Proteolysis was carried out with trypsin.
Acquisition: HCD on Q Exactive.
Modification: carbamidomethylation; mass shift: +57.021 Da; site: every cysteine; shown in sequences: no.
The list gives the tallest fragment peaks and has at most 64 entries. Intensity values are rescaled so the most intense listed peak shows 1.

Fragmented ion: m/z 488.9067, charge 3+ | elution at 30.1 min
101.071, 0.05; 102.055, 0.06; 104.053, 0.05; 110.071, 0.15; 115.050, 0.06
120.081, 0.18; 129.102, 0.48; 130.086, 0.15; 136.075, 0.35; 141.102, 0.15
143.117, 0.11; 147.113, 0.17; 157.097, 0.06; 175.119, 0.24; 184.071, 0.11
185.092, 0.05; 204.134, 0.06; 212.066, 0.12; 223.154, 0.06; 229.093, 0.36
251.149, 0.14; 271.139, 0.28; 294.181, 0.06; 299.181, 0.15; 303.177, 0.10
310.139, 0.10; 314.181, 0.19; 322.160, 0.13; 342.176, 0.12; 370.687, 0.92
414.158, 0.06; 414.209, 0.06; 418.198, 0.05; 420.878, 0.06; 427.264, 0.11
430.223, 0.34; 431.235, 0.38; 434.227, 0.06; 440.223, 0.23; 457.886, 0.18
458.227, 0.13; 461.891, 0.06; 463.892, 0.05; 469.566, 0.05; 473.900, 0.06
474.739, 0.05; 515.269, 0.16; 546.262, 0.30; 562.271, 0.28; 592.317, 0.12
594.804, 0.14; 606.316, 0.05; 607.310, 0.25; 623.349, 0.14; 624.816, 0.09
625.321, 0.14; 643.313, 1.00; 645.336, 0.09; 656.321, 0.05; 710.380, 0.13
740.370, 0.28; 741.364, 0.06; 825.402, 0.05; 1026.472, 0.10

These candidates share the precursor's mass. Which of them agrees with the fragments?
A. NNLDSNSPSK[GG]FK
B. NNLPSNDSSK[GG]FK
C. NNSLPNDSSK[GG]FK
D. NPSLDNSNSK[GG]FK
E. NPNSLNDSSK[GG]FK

Best fit: B

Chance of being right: 0.99
Peak assignments:
129.102  y1-18
229.093  b2
562.271  y9(2+)
314.181  a3
120.081  F immonium
147.113  y1
130.086  y1-17
623.349  y4
710.380  y5
342.176  b3
212.066  b2-17
1026.472  y8
294.181  y2
414.158  internal PSND
606.316  y4-17
825.402  y6